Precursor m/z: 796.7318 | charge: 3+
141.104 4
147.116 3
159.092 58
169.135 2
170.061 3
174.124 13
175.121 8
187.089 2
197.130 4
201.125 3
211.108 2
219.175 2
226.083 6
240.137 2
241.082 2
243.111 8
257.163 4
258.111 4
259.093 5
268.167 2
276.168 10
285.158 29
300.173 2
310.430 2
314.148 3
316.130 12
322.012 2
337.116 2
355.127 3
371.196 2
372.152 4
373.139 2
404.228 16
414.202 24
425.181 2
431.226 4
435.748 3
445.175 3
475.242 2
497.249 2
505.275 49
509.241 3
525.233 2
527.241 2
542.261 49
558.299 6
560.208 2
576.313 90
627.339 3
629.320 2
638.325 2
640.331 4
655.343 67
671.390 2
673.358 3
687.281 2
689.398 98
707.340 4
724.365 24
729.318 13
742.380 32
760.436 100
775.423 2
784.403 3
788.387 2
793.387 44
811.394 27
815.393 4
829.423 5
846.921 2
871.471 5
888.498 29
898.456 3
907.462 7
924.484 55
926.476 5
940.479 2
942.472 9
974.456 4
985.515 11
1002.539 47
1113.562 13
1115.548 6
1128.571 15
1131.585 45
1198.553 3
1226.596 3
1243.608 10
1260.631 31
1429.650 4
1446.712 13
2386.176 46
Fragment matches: 175.121 [y1 +R]; 276.168 [y2 +T]; 404.228 [y3 +Q]; 505.275 [y4 +T]; 576.313 [y5 +A]; 689.398 [y6 +L]; 760.436 [y7 +A]; 888.498 [y8 +Q]; 1002.539 [y9 +N]; 1131.585 [y10 +E]; 1260.631 [y11 +E]; 1446.712 [y12 +W]; 285.158 [b2 +[Carbamidomethyl]-VQ]; 414.202 [b3 +E]; 542.261 [b4 +Q]; 655.343 [b5 +L]; 742.380 [b6 +S]; 1128.571 [b9 +SLW]; 558.299 [y5-H2O]; 671.390 [y6-H2O]; 871.471 [y8-NH3]; 435.748 [y8-H2O++]; 985.515 [y9-NH3]; 1113.562 [y10-H2O]; 1243.608 [y11-NH3]; 815.393 [y14-NH3++]; 525.233 [b4-NH3]; 638.325 [b5-NH3]; 724.365 [b6-H2O]; 811.394 [b7-H2O]; 924.484 [b8-H2O]; 257.163 [a2]; 201.125 [internal LS]; 241.082 [internal EE-H2O]; 243.111 [internal NQ]; 258.111 [internal QE]; 259.093 [internal EE]; 300.173 [internal LW]; 314.148 [internal NQA]; 316.130 [internal WE]; 355.127 [internal EEN-H2O]; 371.196 [internal EQL]; 372.152 [internal ENQ]; 373.139 [internal EEN]; 445.175 [internal WEE]; 159.092 [immonium W]
Call: [Carbamidomethyl]-VQEQLSSLWEENQALATQTR
Confidence: 70%

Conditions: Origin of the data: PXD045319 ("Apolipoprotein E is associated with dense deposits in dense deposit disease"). Derived from Homo sapiens. Enzyme used for proteolysis: trypsin.